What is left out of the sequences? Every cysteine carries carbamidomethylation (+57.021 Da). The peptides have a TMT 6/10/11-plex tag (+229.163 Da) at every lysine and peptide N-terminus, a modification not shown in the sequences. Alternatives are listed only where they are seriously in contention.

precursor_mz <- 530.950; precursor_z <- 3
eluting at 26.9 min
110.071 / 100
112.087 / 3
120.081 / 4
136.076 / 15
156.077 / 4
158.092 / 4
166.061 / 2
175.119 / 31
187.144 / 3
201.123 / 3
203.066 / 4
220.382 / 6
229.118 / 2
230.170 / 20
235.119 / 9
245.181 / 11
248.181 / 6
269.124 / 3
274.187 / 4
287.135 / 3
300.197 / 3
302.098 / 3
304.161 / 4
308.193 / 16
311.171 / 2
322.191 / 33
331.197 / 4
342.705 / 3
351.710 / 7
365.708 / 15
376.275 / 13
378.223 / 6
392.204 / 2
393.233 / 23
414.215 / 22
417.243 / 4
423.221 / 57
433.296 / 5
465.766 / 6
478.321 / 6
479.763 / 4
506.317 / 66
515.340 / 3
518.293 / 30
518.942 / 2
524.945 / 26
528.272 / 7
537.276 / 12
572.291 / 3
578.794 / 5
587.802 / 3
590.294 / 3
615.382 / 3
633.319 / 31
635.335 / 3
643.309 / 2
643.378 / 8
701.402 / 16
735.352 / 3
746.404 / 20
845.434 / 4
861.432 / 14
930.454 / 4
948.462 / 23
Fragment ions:
  110.071 H immonium
  506.317 b(2)
  423.221 b(5)(2+)
  322.191 b(3)(2+)
  633.319 y(5)
  175.119 y(1)
  518.293 y(4)
  524.945 precursor-H2O(3+)
  948.462 y(8)
  393.233 b(1)
  414.215 b(5)-H2O(2+)
  746.404 y(6)
  230.170 whole tag
  136.076 Y immonium
  365.708 b(4)(2+)
  861.432 y(7)
  537.276 b(7)(2+)
  643.378 b(3)
  528.272 b(7)-H2O(2+)
  478.321 a(2)
  578.794 b(8)-H2O(2+)
  417.243 y(3)
  158.092 y(1)-NH3
  845.434 b(5)
  479.763 b(6)(2+)
  304.161 y(2)
  930.454 y(8)-H2O
  203.066 internal-SD
  287.135 y(2)-NH3
  201.123 internal-DI-CO
  615.382 a(3)
  635.335 b(9)-H2O(2+)
  112.087 R-NH3 immonium
  587.802 b(8)(2+)
  229.118 internal-DI
Peptide: YLHSDIDTLER [confident]
Elemental formula: C67[13C]4H112N17[15N]O23 | Calculated monoisotopic mass: 1589.8252 Da | Backbone bonds with an ion: 10 of 10 | Protein match: UvrABC system protein B (uvrB, A0A6P1ZIX3) | Protein positions: 475-485 | Species: Oceanidesulfovibrio marinus | Residues whose order the peaks leave open: none

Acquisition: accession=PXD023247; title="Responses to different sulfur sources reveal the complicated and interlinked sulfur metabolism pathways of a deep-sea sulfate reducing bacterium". Biological source: Oceanidesulfovibrio marinus. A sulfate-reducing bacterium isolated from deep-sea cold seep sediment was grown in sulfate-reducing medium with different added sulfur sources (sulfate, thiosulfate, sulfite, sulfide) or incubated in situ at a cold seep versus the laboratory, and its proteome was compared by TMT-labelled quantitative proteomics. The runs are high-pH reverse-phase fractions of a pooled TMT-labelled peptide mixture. Sample details: run type: fraction series; strain: CS1; material: cells. The peptides result from digestion with trypsin. Peptides were fragmented with HCD and the spectra were recorded on Q Exactive Plus.